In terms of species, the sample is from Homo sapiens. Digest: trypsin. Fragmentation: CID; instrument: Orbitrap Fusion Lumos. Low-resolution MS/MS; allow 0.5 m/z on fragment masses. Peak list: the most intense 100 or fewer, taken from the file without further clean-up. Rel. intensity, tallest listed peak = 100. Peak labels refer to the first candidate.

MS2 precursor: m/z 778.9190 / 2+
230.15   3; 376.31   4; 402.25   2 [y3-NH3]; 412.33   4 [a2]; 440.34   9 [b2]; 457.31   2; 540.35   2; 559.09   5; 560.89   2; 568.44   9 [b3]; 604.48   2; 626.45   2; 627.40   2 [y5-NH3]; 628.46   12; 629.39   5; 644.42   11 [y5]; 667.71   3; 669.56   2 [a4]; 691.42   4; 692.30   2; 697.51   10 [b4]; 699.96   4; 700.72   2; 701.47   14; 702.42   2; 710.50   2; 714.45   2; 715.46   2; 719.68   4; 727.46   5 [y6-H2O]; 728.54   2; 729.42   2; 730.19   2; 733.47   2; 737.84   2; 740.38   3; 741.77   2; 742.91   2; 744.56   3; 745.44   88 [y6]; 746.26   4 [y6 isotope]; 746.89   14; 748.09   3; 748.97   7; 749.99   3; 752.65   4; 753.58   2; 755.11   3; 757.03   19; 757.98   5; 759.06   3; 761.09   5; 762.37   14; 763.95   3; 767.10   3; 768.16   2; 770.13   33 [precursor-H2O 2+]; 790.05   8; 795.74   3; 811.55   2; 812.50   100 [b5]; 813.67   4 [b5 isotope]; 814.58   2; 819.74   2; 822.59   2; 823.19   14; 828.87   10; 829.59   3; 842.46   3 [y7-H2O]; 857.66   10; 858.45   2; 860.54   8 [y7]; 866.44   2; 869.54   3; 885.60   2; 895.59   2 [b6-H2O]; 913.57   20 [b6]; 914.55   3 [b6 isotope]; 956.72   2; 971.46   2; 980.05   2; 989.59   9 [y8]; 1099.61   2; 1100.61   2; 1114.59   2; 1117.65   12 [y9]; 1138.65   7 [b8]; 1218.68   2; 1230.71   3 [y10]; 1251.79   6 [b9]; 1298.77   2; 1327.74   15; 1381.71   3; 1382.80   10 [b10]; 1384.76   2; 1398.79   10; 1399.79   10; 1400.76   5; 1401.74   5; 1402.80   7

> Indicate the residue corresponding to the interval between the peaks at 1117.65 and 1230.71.
Delta = 113.06; match: leucine or isoleucine (L/I) (residue mass 113.08).

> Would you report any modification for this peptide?
Yes, this peptide has a TMT 6/10/11-plex tag on the N-terminus.

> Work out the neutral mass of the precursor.
Taking the proton mass 1.00728 off the m/z and then multiplying by 2 gives 1555.823 Da.

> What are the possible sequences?
1. [TMT6plex]-PLQEDTPQLMR, confident, 99%

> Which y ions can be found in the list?
y5, y6, y7, y8, y9 and y10.